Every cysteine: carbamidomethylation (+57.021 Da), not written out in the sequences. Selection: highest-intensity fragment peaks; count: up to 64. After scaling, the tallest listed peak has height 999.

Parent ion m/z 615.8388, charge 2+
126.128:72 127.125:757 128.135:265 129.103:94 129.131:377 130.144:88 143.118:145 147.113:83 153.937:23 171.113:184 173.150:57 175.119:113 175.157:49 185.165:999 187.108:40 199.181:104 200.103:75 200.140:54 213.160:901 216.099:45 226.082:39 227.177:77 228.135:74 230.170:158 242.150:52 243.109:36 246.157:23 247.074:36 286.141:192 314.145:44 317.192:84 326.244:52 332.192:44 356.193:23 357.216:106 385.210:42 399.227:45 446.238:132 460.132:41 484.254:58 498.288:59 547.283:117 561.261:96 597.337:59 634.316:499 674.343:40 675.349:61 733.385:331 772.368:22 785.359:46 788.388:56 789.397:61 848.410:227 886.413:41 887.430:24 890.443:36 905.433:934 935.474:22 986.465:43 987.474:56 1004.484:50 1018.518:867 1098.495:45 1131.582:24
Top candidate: VLLGDVSTEAAR (very high, 99%)
Precursor mass error: +1.2 ppm
Explained intensity: 64%
Source protein: Structure-specific endonuclease subunit SLX4 (SLX4, Q8IY92)
Protein positions: 738-749
Observed mass: 1229.663 Da
Fragment assignments: {"143.118": "internal LG-CO", "171.113": "internal LG", "175.119": "y1", "185.165": "a2", "187.108": "internal VS", "199.181": "internal LL-CO", "213.160": "b2", "227.177": "internal LL", "246.157": "y2", "286.141": "internal LGD", "317.192": "y3", "326.244": "b3", "385.210": "internal LGDV", "399.227": "internal LLGD", "446.238": "y4", "498.288": "b5", "547.283": "y5", "634.316": "y6", "733.385": "y7", "848.410": "y8", "887.430": "y9-H2O", "905.433": "y9", "1018.518": "y10"}

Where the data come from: Source species: Homo sapiens. Proteolysis: trypsin. Precursors were fragmented using HCD.